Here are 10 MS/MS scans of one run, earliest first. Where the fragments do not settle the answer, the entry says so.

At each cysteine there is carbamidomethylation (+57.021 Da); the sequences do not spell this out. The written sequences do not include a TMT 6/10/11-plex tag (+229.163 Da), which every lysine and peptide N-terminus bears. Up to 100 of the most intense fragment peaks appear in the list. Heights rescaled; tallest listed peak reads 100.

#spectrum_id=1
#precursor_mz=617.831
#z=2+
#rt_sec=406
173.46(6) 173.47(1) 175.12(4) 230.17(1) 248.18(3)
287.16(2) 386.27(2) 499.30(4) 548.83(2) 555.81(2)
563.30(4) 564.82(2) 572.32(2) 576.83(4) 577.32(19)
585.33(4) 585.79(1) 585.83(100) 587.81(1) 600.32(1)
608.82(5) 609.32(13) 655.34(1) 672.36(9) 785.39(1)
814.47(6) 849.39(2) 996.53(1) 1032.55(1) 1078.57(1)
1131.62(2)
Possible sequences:
  RGNDAVM(ox)AR (90%)
Protein: Cytoplasmic aconitate hydratase (ACO1, P21399)
Observed mass: 1233.647 Da
Peak annotations: {"175.12": "y1", "563.30": "y5", "849.39": "y8", "386.27": "b1", "672.36": "b4", "499.30": "y5-CH4SO", "785.39": "y8-CH4SO", "655.34": "b4-NH3", "585.83": "p-CH4SO++", "608.82": "p-H2O++", "609.32": "p-NH3++", "230.17": "tag ion"}

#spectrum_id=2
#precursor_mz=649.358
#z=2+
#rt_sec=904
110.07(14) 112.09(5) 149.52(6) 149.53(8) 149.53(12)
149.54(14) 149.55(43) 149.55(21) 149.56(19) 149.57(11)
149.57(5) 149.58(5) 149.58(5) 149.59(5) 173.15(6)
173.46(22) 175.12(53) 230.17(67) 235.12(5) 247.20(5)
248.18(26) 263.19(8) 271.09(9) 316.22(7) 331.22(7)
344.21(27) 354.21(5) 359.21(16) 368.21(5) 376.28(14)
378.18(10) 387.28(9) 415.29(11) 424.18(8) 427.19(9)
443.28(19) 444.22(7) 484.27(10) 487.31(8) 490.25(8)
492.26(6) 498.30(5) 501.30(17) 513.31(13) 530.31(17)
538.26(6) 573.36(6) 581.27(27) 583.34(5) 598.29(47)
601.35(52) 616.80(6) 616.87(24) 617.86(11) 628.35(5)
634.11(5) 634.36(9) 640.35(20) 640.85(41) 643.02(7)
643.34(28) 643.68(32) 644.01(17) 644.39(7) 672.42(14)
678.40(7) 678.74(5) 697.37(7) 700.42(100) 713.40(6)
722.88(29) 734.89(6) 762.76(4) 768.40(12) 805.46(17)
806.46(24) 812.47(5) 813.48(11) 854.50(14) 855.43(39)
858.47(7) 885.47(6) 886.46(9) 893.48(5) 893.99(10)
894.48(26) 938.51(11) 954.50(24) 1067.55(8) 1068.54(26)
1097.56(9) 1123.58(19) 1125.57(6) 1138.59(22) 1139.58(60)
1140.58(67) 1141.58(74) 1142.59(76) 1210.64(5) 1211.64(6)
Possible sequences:
  NVSAVPGPGDR (99%)
Protein: Centrosome-associated protein ALMS1 (ALMS1, Q8TCU4)
Observed mass: 1296.701 Da
Peak annotations: {"175.12": "y1", "444.22": "y4", "598.29": "y6", "697.37": "y7", "768.40": "y8", "855.43": "y9", "954.50": "y10", "344.21": "b1", "443.28": "b2", "530.31": "b3", "601.35": "b4", "700.42": "b5", "854.50": "b7", "1123.58": "b10", "427.19": "y4-NH3", "581.27": "y6-NH3", "583.34": "b4-H2O", "316.22": "a1", "415.29": "a2", "573.36": "a4", "672.42": "a5", "640.35": "p-H2O++", "640.85": "p-NH3++", "424.18": "internal-PGPGD", "112.09": "R-NH3 immonium", "230.17": "tag ion"}

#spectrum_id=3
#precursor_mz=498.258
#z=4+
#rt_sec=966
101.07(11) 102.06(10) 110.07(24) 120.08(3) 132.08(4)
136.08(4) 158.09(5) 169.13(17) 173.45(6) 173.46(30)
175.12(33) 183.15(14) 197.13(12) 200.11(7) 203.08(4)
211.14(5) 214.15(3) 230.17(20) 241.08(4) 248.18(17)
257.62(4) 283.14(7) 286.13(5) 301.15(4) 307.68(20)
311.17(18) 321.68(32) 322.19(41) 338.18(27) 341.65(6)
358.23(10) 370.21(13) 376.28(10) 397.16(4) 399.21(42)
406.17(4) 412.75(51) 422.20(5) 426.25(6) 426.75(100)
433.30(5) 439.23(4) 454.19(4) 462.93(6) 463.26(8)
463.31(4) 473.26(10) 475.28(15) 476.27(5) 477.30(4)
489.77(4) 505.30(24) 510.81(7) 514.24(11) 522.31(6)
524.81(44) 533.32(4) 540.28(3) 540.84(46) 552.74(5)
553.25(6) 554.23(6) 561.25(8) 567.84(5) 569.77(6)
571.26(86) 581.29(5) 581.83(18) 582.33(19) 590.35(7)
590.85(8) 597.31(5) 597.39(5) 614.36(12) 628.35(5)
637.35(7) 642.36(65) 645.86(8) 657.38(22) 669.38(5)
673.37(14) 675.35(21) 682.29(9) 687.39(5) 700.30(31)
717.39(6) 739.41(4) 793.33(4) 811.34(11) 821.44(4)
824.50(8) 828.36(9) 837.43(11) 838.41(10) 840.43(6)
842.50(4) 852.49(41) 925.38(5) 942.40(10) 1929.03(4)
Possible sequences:
  QFHPLPVNQEGDSHR (99%)
Protein: FGGY carbohydrate kinase domain-containing protein (FGGY, Q96C11)
Observed mass: 1989.003 Da
Peak annotations: {"175.12": "y1", "399.21": "y3", "200.11": "y3++", "514.24": "y4", "257.62": "y4++", "571.26": "y5", "286.13": "y5++", "700.30": "y6", "828.36": "y7", "942.40": "y8", "569.77": "y10++", "358.23": "b1", "505.30": "b2", "642.36": "b3", "321.68": "b3++", "739.41": "b4", "370.21": "b4++", "852.49": "b5", "426.75": "b5++", "475.28": "b6++", "524.81": "b7++", "581.83": "b8++", "645.86": "b9++", "158.09": "y1-NH3", "553.25": "y5-H2O", "554.23": "y5-NH3", "682.29": "y6-H2O", "341.65": "y6-H2O++", "811.34": "y7-NH3", "406.17": "y7-NH3++", "925.38": "y8-NH3", "561.25": "y10-NH3++", "637.35": "b9-NH3++", "477.30": "a2", "614.36": "a3", "824.50": "a5", "169.13": "internal-PV-CO", "183.15": "internal-PL-CO", "197.13": "internal-PV", "211.14": "internal-PL", "311.17": "internal-PVN", "439.23": "internal-PVNQ", "101.07": "Q immonium", "102.06": "E immonium", "110.07": "H immonium", "120.08": "F immonium", "230.17": "tag ion", "582.33": "b8++ iso1"}

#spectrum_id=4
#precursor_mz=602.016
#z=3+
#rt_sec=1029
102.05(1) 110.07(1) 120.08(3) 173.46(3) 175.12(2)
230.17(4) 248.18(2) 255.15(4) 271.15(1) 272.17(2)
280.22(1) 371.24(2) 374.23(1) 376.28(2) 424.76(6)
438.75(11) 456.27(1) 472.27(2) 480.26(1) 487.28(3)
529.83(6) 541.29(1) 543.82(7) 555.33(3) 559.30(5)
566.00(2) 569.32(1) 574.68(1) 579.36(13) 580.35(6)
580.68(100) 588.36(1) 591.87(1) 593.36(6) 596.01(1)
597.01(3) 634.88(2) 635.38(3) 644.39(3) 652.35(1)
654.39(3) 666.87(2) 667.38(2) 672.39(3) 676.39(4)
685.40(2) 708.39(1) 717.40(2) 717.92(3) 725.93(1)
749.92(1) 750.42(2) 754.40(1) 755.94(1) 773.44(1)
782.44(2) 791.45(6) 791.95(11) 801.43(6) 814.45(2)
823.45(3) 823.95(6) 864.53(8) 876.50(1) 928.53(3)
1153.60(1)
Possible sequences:
  KCEPIVM(ox)TVPR (99%)
Protein: Coronin-1B (CORO1B, Q9BR76)
Observed mass: 1803.026 Da
Peak annotations: {"175.12": "y1", "272.17": "y2", "371.24": "y3", "928.53": "y8", "374.23": "b2++", "876.50": "b3", "438.75": "b3++", "487.28": "b4++", "543.82": "b5++", "593.36": "b6++", "666.87": "b7++", "717.40": "b8++", "255.15": "y2-NH3", "555.33": "y5-CH4SO", "654.39": "y6-CH4SO", "814.45": "y7-NH3", "864.53": "y8-CH4SO", "1153.60": "y10-CH4SO", "708.39": "b8-H2O++", "580.68": "p-CH4SO+++", "596.01": "p-H2O+++", "102.05": "E immonium", "230.17": "tag ion", "667.38": "b7++ iso1"}

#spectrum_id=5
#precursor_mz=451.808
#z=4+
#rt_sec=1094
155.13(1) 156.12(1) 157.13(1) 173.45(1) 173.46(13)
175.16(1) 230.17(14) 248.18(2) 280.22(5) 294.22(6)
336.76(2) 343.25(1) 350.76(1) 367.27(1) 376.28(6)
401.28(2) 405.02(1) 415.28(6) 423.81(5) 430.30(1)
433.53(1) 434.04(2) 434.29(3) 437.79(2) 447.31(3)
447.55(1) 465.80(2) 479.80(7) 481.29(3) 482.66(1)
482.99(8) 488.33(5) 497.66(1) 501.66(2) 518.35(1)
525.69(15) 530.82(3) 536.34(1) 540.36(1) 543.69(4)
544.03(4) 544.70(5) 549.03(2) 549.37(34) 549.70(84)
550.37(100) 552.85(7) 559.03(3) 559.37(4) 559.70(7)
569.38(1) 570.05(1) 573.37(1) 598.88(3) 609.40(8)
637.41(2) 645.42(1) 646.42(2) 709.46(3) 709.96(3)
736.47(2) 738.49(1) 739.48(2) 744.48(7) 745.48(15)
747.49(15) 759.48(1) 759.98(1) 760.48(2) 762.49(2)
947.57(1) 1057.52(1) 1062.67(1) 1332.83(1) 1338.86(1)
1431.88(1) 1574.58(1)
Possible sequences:
  KIEELKK (80%)
  none of these (20%)
Observed mass: 1803.203 Da
Peak annotations: {"376.28": "y1", "367.27": "y2++", "423.81": "y3++", "488.33": "y4++", "552.85": "y5++", "609.40": "y6++", "294.22": "b1++", "350.76": "b2++", "415.28": "b3++", "479.80": "b4++", "536.34": "b5++", "447.31": "p-H2O++++", "447.55": "p-NH3++++", "230.17": "tag ion"}

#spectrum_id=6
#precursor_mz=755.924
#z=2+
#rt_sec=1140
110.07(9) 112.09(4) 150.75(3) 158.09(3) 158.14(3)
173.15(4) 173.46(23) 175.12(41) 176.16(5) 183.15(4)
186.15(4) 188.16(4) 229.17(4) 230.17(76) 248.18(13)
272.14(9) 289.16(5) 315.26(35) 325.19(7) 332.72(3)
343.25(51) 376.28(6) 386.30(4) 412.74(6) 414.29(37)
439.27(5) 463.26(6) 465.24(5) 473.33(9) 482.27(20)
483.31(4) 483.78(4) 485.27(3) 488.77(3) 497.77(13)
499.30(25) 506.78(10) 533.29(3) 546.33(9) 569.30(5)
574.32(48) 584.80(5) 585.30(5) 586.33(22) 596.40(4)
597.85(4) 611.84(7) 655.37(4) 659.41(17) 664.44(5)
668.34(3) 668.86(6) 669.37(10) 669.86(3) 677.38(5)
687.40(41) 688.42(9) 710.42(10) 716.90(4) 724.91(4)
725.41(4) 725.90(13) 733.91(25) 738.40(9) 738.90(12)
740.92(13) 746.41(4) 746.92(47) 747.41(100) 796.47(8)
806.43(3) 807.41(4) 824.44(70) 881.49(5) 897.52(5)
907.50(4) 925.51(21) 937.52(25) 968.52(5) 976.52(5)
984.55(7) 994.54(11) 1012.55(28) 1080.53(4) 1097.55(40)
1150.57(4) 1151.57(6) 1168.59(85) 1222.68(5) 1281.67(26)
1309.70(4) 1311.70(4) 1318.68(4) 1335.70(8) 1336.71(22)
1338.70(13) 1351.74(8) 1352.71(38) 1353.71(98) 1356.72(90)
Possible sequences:
  LACIHTSPLNR (99%)
Protein: Sperm acrosome membrane-associated protein 1 (SPACA1, Q9HBV2)
Observed mass: 1509.833 Da
Peak annotations: {"175.12": "y1", "289.16": "y2", "499.30": "y4", "586.33": "y5", "824.44": "y7", "937.52": "y8", "1097.55": "y9", "1168.59": "y10", "584.80": "y10++", "343.25": "b1", "414.29": "b2", "574.32": "b3", "412.74": "b5++", "925.51": "b6", "463.26": "b6++", "1012.55": "b7", "506.78": "b7++", "1222.68": "b9", "611.84": "b9++", "1336.71": "b10", "668.86": "b10++", "158.09": "y1-NH3", "272.14": "y2-NH3", "482.27": "y4-NH3", "569.30": "y5-NH3", "669.37": "y6-H2O", "806.43": "y7-H2O", "807.41": "y7-NH3", "1080.53": "y9-NH3", "1150.57": "y10-H2O", "1151.57": "y10-NH3", "907.50": "b6-H2O", "497.77": "b7-H2O++", "315.26": "a1", "386.30": "a2", "546.33": "a3", "897.52": "a6", "984.55": "a7", "746.92": "p-H2O++", "747.41": "p-NH3++", "325.19": "internal-PLN", "110.07": "H immonium", "112.09": "R-NH3 immonium", "230.17": "tag ion", "585.30": "y10++ iso1"}

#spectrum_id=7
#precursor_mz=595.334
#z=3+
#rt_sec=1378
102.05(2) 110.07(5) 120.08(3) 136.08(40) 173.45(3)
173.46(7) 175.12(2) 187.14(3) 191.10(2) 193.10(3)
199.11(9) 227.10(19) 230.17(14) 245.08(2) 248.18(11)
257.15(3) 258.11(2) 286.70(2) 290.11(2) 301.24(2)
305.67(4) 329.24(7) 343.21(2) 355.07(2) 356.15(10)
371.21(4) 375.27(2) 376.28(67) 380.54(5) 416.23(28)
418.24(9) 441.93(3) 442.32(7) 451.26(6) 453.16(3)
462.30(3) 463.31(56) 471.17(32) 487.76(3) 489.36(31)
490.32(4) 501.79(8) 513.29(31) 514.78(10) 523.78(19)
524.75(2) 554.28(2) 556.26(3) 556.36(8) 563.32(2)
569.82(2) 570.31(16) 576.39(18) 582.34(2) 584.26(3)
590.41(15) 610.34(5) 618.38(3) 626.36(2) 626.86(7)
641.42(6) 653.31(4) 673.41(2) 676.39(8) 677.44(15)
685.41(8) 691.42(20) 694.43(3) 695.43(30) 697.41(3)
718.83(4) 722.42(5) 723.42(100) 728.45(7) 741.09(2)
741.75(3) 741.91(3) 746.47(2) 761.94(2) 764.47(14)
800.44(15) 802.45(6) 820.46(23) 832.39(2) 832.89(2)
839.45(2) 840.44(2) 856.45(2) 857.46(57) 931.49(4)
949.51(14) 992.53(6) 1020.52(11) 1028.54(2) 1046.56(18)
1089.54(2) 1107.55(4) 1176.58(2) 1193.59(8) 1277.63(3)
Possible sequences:
  VLNEDGYSSTIK (99%)
Protein: DnaJ homolog subfamily B member 13 (DNAJB13, P59910)
Observed mass: 1782.980 Da
Peak annotations: {"376.28": "y1", "489.36": "y2", "590.41": "y3", "677.44": "y4", "764.47": "y5", "329.24": "b1", "442.32": "b2", "556.36": "b3", "685.41": "b4", "800.44": "b5", "857.46": "b6", "1020.52": "b7", "1107.55": "b8", "286.70": "y3-H2O++", "746.47": "y5-H2O", "839.45": "b6-H2O", "1089.54": "b8-H2O", "1176.58": "b9-H2O", "1277.63": "b10-H2O", "301.24": "a1", "992.53": "a7", "102.05": "E immonium", "136.08": "Y immonium", "230.17": "tag ion"}

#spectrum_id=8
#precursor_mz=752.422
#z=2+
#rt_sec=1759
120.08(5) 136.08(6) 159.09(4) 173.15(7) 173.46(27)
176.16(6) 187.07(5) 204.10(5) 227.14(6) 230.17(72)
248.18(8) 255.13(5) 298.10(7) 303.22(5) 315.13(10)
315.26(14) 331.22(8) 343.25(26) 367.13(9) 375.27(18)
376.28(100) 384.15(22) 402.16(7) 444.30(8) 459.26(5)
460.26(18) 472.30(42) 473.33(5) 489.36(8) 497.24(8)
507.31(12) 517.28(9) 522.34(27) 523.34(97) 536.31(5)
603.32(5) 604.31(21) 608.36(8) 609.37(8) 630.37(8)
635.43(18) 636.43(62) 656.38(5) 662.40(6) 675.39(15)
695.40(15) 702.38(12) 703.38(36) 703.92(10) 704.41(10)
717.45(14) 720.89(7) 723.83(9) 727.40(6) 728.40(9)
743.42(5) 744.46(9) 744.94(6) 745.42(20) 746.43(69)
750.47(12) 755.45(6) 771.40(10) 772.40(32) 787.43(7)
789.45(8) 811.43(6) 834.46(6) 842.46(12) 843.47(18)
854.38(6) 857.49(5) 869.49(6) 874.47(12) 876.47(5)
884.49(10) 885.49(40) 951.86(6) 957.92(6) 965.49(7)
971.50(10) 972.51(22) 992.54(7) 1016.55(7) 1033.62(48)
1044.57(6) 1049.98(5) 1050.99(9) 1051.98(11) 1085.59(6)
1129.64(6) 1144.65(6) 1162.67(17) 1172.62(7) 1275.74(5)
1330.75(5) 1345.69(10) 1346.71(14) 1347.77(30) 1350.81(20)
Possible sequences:
  TEGIFGMYK (90%)
Protein: Solute carrier family 25 member 35 (SLC25A35, Q3KQZ1)
Observed mass: 1502.829 Da
Peak annotations: {"376.28": "y1", "727.40": "y4", "874.47": "y5", "1044.57": "y7", "331.22": "b1", "460.26": "b2", "517.28": "b3", "630.37": "b4", "834.46": "b6", "965.49": "b7", "303.22": "a1", "743.42": "p-H2O++", "120.08": "F immonium", "136.08": "Y immonium", "230.17": "tag ion"}

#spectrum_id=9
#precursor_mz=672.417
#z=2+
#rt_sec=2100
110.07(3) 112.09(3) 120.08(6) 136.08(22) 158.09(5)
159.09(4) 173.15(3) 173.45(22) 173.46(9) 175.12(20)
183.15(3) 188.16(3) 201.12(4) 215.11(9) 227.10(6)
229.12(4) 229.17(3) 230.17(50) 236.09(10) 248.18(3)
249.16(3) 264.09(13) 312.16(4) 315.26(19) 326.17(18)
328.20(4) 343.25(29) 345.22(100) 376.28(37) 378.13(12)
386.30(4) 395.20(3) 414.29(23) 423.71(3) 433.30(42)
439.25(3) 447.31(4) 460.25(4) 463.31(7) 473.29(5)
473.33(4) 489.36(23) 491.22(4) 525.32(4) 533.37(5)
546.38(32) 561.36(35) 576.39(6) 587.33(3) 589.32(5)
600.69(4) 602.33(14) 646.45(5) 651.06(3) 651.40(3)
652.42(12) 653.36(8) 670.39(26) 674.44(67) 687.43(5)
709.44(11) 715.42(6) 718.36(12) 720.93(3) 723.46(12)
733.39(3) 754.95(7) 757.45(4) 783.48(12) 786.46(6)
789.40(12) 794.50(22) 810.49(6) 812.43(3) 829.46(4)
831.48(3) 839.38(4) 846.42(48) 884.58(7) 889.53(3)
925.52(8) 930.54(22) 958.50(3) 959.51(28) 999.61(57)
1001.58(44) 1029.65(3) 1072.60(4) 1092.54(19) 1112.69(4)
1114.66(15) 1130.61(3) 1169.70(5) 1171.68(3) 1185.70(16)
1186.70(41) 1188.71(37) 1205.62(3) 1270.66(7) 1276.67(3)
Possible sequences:
  LAFLPLDLGR (99%)
Protein: Leucine-rich repeat-containing protein 28 (LRRC28, Q86X40)
Observed mass: 1342.819 Da
Peak annotations: {"175.12": "y1", "345.22": "y3", "460.25": "y4", "670.39": "y6", "783.48": "y7", "930.54": "y8", "1001.58": "y9", "343.25": "b1", "414.29": "b2", "561.36": "b3", "674.44": "b4", "884.58": "b6", "999.61": "b7", "1112.69": "b8", "1169.70": "b9", "158.09": "y1-NH3", "215.11": "y2-NH3", "328.20": "y3-NH3", "653.36": "y6-NH3", "315.26": "a1", "386.30": "a2", "533.37": "a3", "646.45": "a4", "326.17": "internal-PLD", "439.25": "internal-LPLD", "112.09": "R-NH3 immonium", "120.08": "F immonium", "230.17": "tag ion"}

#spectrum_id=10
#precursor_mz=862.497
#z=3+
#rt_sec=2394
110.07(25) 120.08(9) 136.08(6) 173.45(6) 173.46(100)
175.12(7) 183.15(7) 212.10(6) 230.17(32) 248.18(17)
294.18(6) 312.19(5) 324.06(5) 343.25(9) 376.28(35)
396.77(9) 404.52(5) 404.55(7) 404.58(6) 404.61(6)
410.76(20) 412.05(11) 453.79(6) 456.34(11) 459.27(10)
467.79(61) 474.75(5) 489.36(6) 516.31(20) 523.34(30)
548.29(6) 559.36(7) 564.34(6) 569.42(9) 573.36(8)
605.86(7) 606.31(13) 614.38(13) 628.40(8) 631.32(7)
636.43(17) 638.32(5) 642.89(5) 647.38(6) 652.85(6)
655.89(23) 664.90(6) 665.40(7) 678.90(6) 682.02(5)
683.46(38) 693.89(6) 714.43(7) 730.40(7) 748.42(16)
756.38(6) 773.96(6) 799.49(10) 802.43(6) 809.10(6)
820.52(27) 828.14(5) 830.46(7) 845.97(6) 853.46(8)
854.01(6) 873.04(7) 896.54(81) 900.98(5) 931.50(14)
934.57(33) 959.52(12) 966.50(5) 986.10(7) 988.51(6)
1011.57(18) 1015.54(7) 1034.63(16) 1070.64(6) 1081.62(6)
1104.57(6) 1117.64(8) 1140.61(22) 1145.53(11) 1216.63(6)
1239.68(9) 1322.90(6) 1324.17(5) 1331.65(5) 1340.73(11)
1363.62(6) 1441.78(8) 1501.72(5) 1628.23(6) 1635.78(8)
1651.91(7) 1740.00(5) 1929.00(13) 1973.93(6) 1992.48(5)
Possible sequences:
  LILNHNPLTTVEDPYLFK (99%)
Observed mass: 2584.469 Da
Peak annotations: {"376.28": "y1", "523.34": "y2", "636.43": "y3", "799.49": "y4", "896.54": "y5", "1011.57": "y6", "1140.61": "y7", "1239.68": "y8", "1340.73": "y9", "1441.78": "y10", "1651.91": "y12", "343.25": "b1", "456.34": "b2", "569.42": "b3", "683.46": "b4", "820.52": "b5", "410.76": "b5++", "934.57": "b6", "467.79": "b6++", "516.31": "b7++", "459.27": "b6-NH3++", "564.34": "b8-NH3++", "614.38": "b9-H2O++", "664.90": "b10-H2O++", "714.43": "b11-H2O++", "212.10": "internal-NP", "294.18": "internal-PLT-H2O", "312.19": "internal-PLT", "110.07": "H immonium", "120.08": "F immonium", "136.08": "Y immonium", "230.17": "tag ion", "665.40": "b10-H2O++ iso1"}

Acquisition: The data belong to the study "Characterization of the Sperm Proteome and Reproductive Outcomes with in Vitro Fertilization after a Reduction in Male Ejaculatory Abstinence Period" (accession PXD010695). Species sampled: Homo sapiens. The study asks why semen from a short ejaculatory abstinence gives better sperm quality and IVF outcomes. Normal men gave a semen sample after 3–7 days of abstinence and a second one after 1–3 hours, and sperm proteomes and protein lysine modifications were compared between the two abstinence periods. Experimental condition: material: sperm from semen; clinical group: normal. Cleavage enzyme: trypsin. The instrument was Orbitrap Fusion, and the fragmentation method was HCD.